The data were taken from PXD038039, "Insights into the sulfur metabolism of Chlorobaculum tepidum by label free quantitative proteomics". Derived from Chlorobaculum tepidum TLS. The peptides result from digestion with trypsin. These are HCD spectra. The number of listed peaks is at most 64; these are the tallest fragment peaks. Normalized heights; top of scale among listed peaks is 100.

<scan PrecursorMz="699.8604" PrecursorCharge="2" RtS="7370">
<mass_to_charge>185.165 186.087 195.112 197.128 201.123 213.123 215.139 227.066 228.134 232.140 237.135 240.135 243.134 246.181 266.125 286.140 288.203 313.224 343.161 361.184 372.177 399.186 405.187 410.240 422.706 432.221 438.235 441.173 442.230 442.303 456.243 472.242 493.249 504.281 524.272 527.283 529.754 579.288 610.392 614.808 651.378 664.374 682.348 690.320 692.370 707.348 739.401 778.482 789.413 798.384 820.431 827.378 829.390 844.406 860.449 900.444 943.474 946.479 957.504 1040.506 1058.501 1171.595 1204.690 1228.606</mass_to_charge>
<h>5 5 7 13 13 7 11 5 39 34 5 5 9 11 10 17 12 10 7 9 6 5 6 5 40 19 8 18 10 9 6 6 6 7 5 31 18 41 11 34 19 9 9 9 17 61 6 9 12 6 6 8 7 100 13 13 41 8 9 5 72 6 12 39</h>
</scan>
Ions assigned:
* 232.140 = y2
* 361.184 = y3
* 432.221 = y4
* 579.288 = y5
* 707.348 = y6
* 844.406 = y7
* 422.706 = y7++
* 943.474 = y8
* 472.242 = y8++
* 1058.501 = y9
* 529.754 = y9++
* 1171.595 = y10
* 1228.606 = y11
* 614.808 = y11++
* 228.134 = b3
* 456.243 = b5
* 692.370 = b7
* 820.431 = b8
* 690.320 = y6-NH3
* 827.378 = y7-NH3
* 438.235 = b5-H2O
* 664.374 = a7
* 237.135 = internal VH
* 266.125 = internal HQ
* 286.140 = internal GID
Possible peptides: {"GIGIDVHQFAEGR": "99%"}
Mods: none; Molecular formula: C61H95N19O19; Monoisotopic mass: 1397.7052 Da; Mass error: +0.8 ppm; Share of listed intensity explained: 64%; Cleavages seen: 10 of 12; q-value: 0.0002; Protein: 2-C-methyl-D-erythritol 2,4-cyclodiphosphate synthase (ispF, Q8KC25)